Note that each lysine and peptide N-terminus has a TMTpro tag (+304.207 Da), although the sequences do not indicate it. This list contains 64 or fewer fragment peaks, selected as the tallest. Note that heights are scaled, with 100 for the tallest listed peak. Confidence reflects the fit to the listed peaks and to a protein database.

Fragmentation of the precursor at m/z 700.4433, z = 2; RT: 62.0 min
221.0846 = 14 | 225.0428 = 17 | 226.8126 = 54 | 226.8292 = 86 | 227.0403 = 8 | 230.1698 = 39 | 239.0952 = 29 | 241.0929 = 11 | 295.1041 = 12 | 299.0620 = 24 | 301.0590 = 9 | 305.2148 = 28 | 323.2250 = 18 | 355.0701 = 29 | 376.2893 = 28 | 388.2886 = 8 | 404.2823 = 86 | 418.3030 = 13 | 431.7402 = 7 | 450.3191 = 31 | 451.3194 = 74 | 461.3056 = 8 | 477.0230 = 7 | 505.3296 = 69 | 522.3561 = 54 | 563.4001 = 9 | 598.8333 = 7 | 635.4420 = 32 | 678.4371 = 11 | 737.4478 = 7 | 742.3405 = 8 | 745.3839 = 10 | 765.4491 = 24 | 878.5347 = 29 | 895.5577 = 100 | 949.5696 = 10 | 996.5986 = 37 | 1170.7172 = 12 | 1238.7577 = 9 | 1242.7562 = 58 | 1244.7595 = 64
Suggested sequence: VTPYIAK
Confidence in the match: 95%
Could also be: none
Formula: C54[13C]14H112N10[15N]4O16
Calculated monoisotopic mass: 1398.8732 Da
Intensity explained: 49%
Bond coverage: 5 of 6
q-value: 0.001
Precursor neutral mass: 1398.872 Da
Stretches of unproven order: P3-Y4
Annotated peaks:
  305.2148 tag ion
  376.2893 a1
  404.2823 b1
  451.3194 y1
  505.3296 b2
  522.3561 y2
  635.4420 y3
  737.4478 a4
  765.4491 b4
  878.5347 b5
  895.5577 y5
  949.5696 b6
  996.5986 y6

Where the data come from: Digest: trypsin. Source instrument: Orbitrap Fusion Lumos.